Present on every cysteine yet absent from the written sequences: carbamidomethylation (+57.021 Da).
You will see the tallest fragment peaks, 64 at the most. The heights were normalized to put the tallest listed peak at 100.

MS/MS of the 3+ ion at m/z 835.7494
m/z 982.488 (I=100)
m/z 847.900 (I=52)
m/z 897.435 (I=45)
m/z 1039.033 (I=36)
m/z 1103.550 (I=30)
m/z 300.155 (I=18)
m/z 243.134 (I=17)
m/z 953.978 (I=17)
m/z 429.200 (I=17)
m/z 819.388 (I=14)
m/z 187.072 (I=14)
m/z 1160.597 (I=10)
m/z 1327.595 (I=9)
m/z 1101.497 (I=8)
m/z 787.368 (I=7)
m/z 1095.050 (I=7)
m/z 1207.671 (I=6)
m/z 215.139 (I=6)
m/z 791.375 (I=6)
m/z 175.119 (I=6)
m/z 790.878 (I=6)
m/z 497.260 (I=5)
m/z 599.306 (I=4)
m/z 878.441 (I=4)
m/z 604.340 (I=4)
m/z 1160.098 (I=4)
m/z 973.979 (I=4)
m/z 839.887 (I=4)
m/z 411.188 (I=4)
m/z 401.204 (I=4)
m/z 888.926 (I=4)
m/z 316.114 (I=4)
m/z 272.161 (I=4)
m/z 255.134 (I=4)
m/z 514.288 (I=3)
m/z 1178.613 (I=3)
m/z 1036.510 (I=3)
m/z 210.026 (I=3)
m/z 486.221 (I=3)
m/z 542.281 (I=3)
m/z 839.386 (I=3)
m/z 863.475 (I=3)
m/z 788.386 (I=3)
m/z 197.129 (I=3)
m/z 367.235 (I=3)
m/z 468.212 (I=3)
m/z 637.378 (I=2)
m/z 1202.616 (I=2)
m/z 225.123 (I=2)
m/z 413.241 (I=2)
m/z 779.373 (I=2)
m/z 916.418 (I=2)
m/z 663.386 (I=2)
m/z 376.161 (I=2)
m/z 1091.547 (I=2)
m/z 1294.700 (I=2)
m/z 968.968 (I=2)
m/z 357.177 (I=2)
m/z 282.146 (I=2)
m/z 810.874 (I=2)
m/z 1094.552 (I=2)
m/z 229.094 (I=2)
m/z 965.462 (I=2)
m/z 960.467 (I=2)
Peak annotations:
mz,ion
175.119,y1 +R
916.418,y8
1101.497,y10 +GQ
1327.595,y12 +PE
790.878,y14(2+) +PR
819.388,y15(2+) +G
847.900,y16(2+) +G
897.435,y17(2+) +V
953.978,y18(2+) +I
982.488,y19(2+) +G
1039.033,y20(2+) +I
1103.550,y21(2+) +E
1160.098,y22(2+) +I
187.072,b2 +GE
300.155,b3 +I
429.200,b4 +E
542.281,b5 +I
599.306,b6 +G
810.874,y15-17(2+)
839.386,y16-17(2+)
888.926,y17-17(2+)
973.979,y19-17(2+)
1094.552,y21-18(2+)
282.146,b3-18
411.188,b4-18
272.161,a3
401.204,a4
514.288,a5
215.139,internal EI-28
225.123,internal EI-18
243.134,internal EI
413.241,internal IEIG
791.375,y14(2+) M+1
839.887,y16-17(2+) M+1
1160.597,y22(2+) M+1
Rank 1: GEIEIGIVGGPRPEGQEGTYSGFR
ID confidence: 0.99
Theoretical neutral mass: 2504.2296 Da
Cleavages seen: 13 of 23
Measured neutral mass: 2504.226 Da

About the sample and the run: Sample origin: Fusarium graminearum. Sample conditions: extract: stress granule-enriched fraction. Digestion was done with trypsin. Acquired on Q Exactive.